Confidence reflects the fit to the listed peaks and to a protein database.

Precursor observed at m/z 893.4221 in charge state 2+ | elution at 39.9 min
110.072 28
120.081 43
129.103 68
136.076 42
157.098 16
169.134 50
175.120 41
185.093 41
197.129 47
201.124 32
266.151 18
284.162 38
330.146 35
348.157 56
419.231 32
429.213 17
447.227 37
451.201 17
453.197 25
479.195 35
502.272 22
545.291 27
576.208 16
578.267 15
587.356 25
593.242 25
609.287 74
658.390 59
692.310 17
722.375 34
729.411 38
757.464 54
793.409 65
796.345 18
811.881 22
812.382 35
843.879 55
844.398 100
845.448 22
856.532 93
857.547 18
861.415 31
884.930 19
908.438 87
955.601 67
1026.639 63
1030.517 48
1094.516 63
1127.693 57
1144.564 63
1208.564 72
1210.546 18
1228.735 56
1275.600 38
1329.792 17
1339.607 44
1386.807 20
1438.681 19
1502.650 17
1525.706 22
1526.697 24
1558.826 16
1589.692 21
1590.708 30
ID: VPSYMNWDALGVMM[+15.9949]R 50%; or VPSYMNWDALGVM[+15.9949]MR 40%
The site of the modification is ambiguous.
Organism: Nitratidesulfovibrio vulgaris; Precursor neutral mass: 1784.830 Da
Fragment assignments (first sequence):
110.072 28 ?
120.081 43 ?
129.103 68 ?
136.076 42 imm. Y
157.098 16 ?
169.134 50 a(2)
175.120 41 y(1)
185.093 41 ?
197.129 47 b(2)
201.124 32 ?
266.151 18 b(3)-18
284.162 38 b(3)
330.146 35 PSY-18 internal
348.157 56 PSY internal
419.231 32 a(4)
429.213 17 b(4)-18
447.227 37 b(4)
451.201 17 ?
453.197 25 y(3)
479.195 35 PSYM internal
502.272 22 ?
545.291 27 y(5)-64
576.208 16 ?
578.267 15 b(5)
587.356 25 ?
593.242 25 PSYMN internal
609.287 74 y(5)
658.390 59 ?
692.310 17 b(6)
722.375 34 y(6)
729.411 38 y(7)-64
757.464 54 ?
793.409 65 y(7)
796.345 18 ?
811.881 22 y(14)-64^2
812.382 35 y(14)-64^2+i
843.879 55 y(14)^2
844.398 100 ?
845.448 22 ?
856.532 93 ?
857.547 18 ?
861.415 31 precursor-64^2
884.930 19 ?
908.438 87 y(8)
955.601 67 ?
1026.639 63 ?
1030.517 48 ?
1094.516 63 y(9)
1127.693 57 ?
1144.564 63 y(10)-64
1208.564 72 y(10)
1210.546 18 ?
1228.735 56 ?
1275.600 38 y(11)-64
1329.792 17 ?
1339.607 44 y(11)
1386.807 20 ?
1438.681 19 ?
1502.650 17 ?
1525.706 22 y(13)-64
1526.697 24 y(13)-64+i
1558.826 16 ?
1589.692 21 y(13)
1590.708 30 y(13)+i
Looks chimeric with: EVGDGTTTAVVVAGELLR, charge 2, m/z 893.98; its peaks: y(5) 587.356, y(6) 658.390, y(7) 757.464, y(8) 856.532, y(9) 955.601, y(10) 1026.639, b(11) 1030.517, y(12) 1228.735, y(14) 1386.807

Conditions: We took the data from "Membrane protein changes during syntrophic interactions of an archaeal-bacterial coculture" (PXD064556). Species listed for the study: Nitratidesulfovibrio vulgaris str. Hildenborough and Methanococcus maripaludis S2. Sample details: material: whole cells; medium: CCMA medium, anaerobic, 37 °C; time: stationary phase. The peptides result from digestion with trypsin. These are HCD spectra acquired on Orbitrap Exploris 480.